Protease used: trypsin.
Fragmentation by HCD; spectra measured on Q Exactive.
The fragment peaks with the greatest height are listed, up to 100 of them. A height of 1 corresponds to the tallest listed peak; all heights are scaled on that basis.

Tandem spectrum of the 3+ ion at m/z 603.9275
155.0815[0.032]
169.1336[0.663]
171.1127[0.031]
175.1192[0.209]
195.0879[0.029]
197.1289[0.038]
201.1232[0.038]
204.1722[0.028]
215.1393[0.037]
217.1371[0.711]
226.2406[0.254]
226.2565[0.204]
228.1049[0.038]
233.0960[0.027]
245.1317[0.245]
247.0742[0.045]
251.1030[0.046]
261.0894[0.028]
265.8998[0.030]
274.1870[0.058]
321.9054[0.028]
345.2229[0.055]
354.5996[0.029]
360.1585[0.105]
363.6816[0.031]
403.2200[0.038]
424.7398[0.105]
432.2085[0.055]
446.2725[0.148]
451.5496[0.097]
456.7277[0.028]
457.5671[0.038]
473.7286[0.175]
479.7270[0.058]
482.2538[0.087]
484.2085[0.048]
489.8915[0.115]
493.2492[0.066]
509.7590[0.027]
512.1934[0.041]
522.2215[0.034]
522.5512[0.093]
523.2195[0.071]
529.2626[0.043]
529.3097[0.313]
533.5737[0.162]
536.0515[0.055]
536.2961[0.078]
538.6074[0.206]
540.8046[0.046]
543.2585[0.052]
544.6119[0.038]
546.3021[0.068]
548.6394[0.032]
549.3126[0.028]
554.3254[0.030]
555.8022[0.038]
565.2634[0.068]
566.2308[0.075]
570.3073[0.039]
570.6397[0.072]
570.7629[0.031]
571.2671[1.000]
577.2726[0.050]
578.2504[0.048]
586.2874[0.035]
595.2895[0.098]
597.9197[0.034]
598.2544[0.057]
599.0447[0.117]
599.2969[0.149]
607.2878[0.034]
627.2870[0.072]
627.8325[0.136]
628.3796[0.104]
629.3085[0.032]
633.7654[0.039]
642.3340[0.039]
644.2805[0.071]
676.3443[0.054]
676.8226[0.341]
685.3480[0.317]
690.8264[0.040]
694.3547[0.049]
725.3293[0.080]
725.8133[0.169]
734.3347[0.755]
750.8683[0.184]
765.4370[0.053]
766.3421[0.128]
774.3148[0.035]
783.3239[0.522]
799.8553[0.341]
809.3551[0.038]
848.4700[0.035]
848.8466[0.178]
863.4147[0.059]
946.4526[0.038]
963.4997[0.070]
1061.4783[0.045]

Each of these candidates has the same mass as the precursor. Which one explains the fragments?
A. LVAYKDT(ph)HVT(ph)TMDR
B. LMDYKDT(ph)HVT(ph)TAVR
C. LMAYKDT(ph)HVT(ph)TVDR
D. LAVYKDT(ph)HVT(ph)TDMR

B, that is, LMDYKDT(ph)HVT(ph)TAVR.

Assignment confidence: 0.99
Matched peaks: [(171.11, "internal-AV"), (175.12, "y(1)"), (217.14, "a(2)"), (245.13, "b(2)"), (247.07, "internal-MD"), (274.19, "y(2)"), (345.22, "y(3)"), (360.16, "b(3)"), (363.68, "y(6)++"), (432.21, "y(7)++"), (446.27, "y(4)"), (473.73, "y(8)-H3PO4++"), (484.21, "y(11)+++"), (522.22, "internal-DYKD"), (522.55, "y(12)+++"), (523.22, "b(4)"), (529.31, "y(5)-H3PO4"), (543.26, "b(9)-H3PO4++"), (566.23, "y(13)+++"), (571.27, "prec-H3PO4+++"), (595.29, "y(10)-H3PO4++"), (597.92, "prec-H2O+++"), (598.25, "prec-NH3+++"), (627.29, "y(5)"), (628.38, "y(6)-H3PO4"), (633.77, "b(10)-H3PO4++"), (644.28, "y(10)++"), (676.82, "y(11)-H3PO4++"), (725.81, "y(11)++"), (734.33, "y(12)-H3PO4++"), (765.44, "y(7)-H3PO4"), (766.34, "b(6)"), (774.31, "y(12)-H2O++"), (783.32, "y(12)++"), (799.86, "y(13)-H3PO4++"), (848.85, "y(13)++"), (863.41, "y(7)"), (946.45, "y(8)-H3PO4"), (1061.48, "y(9)-H3PO4")]